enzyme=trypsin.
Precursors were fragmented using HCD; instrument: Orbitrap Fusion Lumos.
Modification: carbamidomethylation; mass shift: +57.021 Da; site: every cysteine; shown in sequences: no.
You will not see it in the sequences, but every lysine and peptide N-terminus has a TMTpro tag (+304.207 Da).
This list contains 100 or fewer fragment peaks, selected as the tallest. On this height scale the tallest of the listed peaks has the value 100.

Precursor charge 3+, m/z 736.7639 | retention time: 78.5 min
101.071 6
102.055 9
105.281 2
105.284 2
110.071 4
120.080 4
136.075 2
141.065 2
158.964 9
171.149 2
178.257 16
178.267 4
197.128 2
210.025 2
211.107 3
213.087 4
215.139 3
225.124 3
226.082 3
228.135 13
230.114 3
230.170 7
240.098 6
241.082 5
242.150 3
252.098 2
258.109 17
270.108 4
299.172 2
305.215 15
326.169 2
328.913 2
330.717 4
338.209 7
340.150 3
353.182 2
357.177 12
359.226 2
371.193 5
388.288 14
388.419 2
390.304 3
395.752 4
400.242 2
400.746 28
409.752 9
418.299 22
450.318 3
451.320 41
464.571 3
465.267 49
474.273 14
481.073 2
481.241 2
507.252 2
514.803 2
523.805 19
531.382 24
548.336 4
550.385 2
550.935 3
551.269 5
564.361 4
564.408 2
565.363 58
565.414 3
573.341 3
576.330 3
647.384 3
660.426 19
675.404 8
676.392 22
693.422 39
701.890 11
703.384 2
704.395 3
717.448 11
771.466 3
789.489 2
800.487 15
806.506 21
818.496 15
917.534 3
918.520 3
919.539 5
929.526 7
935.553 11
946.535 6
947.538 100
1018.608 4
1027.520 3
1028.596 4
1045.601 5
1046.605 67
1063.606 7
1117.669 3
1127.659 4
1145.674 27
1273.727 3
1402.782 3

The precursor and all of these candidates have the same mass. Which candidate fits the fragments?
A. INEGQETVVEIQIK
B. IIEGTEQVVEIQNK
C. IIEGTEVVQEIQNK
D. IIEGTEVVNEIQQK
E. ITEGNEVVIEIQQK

C, IIEGTEVVQEIQNK. b and y ion matches: 3 for A, 13 for B, 16 for C, 10 for D and 2 for E.

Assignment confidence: 0.99
Peak identities:
ion	m/z
imm Q	101.071
imm E	102.055
VQ internal	228.135
QE-CO internal	230.114
QE-H2O internal	240.098
IQ internal	242.150
QE internal	258.109
tag ion	305.215
QEI-H2O internal	353.182
VQE internal	357.177
QEI internal	371.193
a1	390.304
b1	418.299
y1	451.320
b2	531.382
y2-NH3	548.336
y2	565.363
b3	660.426
y3-NH3	676.392
y3	693.422
b4	717.448
b5-H2O	800.487
y4	806.506
b5	818.496
y5-H2O	917.534
y5-NH3	918.520
a6	919.539
b6-H2O	929.526
y5	935.553
b6	947.538
a7	1018.608
b7-H2O	1028.596
y6-H2O	1045.601
b7	1046.605
y6	1063.606
b8-H2O	1127.659
b8	1145.674
b9	1273.727
b10	1402.782